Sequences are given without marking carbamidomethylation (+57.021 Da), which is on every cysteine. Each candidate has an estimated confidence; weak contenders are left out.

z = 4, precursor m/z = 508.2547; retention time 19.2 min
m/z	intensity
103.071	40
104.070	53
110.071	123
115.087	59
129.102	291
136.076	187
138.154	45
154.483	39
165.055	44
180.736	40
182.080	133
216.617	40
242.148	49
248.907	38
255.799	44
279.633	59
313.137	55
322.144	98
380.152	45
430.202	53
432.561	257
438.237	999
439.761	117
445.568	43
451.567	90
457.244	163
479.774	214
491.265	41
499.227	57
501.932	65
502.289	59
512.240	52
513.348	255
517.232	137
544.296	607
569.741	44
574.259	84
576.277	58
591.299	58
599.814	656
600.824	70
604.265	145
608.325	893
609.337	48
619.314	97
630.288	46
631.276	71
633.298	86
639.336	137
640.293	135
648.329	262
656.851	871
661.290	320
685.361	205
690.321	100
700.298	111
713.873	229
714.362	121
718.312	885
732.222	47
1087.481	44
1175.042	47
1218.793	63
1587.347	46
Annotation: [(513.35, "y4"), (479.77, "y8²⁺"), (544.30, "y9²⁺ +E"), (608.33, "y10²⁺ +Q"), (656.85, "y11²⁺ +P"), (438.24, "y11³⁺"), (685.36, "y12²⁺ +G"), (457.24, "y12³⁺"), (713.87, "y13²⁺ +G"), (619.31, "y17³⁺"), (648.33, "y18³⁺ +S"), (517.23, "b5"), (604.27, "b6 +S"), (661.29, "b7 +G"), (718.31, "b8 +G"), (599.81, "y10-NH3²⁺"), (499.23, "b5-H2O"), (322.14, "b7-H2O²⁺"), (700.30, "b8-H2O"), (633.30, "a7"), (430.20, "SREG internal")]
Match: SSREGSGGPQESSRDKRPL, 99%
Calculated mass: 2028.9937 Da
Error: -2.0 ppm
Intensity explained: 69%
Bonds covered: 10 of 18
From protein: Serine/threonine-protein kinase PAK 4 (PAK4, O96013)
Protein's organism: Homo sapiens
Measured neutral mass: 2028.990 Da
Residues whose order the peaks leave open: R3-G5, S12-D15, K16-L19

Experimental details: The sample analysed here came from Homo sapiens. Fragmentation method: HCD.